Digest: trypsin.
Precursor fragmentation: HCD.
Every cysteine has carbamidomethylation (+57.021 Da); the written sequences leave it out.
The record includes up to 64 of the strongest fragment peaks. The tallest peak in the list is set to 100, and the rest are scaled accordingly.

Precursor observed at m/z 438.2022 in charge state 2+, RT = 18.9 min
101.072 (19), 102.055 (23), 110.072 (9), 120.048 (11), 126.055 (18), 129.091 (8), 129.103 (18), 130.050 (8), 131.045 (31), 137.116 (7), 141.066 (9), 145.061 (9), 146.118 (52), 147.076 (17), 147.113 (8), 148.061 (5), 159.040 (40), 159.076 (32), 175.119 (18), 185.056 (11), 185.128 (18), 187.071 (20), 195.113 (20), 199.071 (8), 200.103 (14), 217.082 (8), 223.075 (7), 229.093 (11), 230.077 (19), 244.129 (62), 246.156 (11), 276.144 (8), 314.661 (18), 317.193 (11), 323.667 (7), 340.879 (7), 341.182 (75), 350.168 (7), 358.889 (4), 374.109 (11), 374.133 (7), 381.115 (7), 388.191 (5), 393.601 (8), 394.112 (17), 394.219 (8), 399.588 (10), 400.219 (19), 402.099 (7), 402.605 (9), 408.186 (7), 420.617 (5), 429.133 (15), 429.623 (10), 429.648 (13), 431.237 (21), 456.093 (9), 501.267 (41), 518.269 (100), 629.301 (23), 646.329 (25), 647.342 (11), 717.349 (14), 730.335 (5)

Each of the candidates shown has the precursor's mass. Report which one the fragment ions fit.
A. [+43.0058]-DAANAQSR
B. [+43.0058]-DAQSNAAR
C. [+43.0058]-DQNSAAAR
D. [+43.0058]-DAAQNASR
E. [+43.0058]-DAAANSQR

Which one? B, [+43.0058]-DAQSNAAR.

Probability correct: 99%
Fragment matches: immonium Q 101.07; a1 131.05; b1 159.04; y1 175.12; b2 230.08; y2 246.16; y6-H2O^2 314.66; y3 317.19; y6^2 323.67; y4 431.24; y5 518.27; y6-NH3 629.30; y6 646.33